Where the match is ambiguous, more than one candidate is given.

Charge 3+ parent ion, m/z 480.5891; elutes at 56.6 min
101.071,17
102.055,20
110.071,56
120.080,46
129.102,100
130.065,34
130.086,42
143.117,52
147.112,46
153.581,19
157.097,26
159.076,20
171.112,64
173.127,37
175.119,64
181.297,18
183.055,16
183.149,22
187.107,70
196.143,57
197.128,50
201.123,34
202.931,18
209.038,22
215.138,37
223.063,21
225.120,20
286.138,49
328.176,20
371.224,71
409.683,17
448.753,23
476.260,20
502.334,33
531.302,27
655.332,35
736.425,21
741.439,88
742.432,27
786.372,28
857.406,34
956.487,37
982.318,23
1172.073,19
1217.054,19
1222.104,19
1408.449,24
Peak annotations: 147.112 -> y1 +K | 655.332 -> y5 | 328.176 -> y5++ | 786.372 -> y6 +M | 857.406 -> y7 +A | 956.487 -> y8 +V | 157.097 -> b2 +VG | 130.086 -> y1-NH3 | 371.224 -> y3-H2O | 129.102 -> a2 | 286.138 -> int(GLD) | 102.055 -> imm(E) | 110.071 -> imm(H)
Candidates, best first: {"VGLDVVAMHEELK": "very strong"}
Modifications: none
Elemental formula: C63H106N16O20S
Calculated mass: 1438.7490 Da
Bonds covered: 6 of 12
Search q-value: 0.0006
Observed mass: 1438.745 Da

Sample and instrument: The sample was obtained from Nitrospira moscoviensis. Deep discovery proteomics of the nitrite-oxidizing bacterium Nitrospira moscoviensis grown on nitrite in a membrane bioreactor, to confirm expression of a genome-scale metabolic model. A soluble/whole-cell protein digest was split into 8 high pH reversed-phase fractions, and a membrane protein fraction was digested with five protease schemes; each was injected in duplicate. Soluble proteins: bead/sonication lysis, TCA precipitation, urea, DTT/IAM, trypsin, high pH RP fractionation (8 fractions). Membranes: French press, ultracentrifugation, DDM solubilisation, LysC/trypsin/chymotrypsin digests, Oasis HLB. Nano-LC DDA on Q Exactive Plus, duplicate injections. Sample conditions: run type: fraction series; strain: M-1; genome: NZ_CP011801.1; material: cells; medium: NOB mineral salts medium with nitrite; setting: membrane bioreactor, steady state; extract: soluble protein fraction, high pH reversed-phase fractionated; fraction: high pH fraction 8. Enzymatic digestion was performed using trypsin.